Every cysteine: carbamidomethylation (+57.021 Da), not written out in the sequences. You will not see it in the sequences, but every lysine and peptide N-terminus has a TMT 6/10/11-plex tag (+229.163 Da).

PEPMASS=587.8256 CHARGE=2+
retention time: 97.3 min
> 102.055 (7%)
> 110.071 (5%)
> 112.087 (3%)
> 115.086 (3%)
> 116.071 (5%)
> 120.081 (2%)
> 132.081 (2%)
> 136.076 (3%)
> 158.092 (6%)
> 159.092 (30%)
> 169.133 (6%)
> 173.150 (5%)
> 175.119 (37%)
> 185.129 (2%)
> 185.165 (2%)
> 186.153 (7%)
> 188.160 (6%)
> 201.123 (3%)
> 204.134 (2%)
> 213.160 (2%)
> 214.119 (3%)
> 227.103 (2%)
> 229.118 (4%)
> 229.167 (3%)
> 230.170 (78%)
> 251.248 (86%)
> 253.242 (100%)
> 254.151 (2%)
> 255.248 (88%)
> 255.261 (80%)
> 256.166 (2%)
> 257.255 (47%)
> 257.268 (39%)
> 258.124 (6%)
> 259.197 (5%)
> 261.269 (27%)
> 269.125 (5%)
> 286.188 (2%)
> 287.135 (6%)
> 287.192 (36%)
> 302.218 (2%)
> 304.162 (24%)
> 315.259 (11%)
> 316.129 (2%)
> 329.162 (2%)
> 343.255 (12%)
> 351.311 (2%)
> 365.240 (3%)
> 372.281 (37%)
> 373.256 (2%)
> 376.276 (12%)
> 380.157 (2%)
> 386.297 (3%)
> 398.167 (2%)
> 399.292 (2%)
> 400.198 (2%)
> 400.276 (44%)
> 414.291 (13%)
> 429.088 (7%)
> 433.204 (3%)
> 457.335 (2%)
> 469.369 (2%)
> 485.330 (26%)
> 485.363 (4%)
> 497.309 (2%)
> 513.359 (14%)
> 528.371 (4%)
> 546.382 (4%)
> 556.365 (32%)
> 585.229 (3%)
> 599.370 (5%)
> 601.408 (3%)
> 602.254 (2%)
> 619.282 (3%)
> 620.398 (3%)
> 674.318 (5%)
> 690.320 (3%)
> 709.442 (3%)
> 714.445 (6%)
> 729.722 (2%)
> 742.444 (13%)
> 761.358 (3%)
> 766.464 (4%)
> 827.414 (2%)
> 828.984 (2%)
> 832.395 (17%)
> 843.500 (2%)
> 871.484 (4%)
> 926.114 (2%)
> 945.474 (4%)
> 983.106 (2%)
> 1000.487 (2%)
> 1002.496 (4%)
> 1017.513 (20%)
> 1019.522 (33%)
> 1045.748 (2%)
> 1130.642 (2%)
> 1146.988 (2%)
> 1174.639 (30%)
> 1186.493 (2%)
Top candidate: LAAAWEER - 99%
Formula: C50[13C]4H84N13[15N]O15 | Precursor error: +1.8 ppm | Cleavages seen: 7 of 7 | Species: Cyprinodon variegatus | Order taken from the database: none
Peak labels:
102.06: immonium E
112.09: immonium R-NH3
158.09: y1-NH3
159.09: immonium W
175.12: y1
214.12: internal AAA
230.17: tag ion
287.14: y2-NH3
304.16: y2
315.26: a1
329.16: internal AAW
343.26: b1
386.30: a2
400.20: internal AAAW
414.29: b2
433.20: y3
457.34: a3
485.33: b3
528.37: a4
556.37: b4
602.25: y4-NH3
619.28: y4
690.32: y5
714.45: a5
742.44: b5
761.36: y6
832.40: y7
871.48: b6
1174.64: parent

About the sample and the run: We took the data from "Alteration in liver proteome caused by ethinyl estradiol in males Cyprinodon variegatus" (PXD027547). The origin of the sample is Cyprinodon variegatus. Experimental condition: run type: fraction series; material: liver; sex: male; TMT mix: 5 ethinyl estradiol 100 ng/L pools and 5 solvent control (DMSO) pools; time: 7 days exposure. The digesting enzyme was trypsin. Mass spectrometer used: LTQ Orbitrap Elite.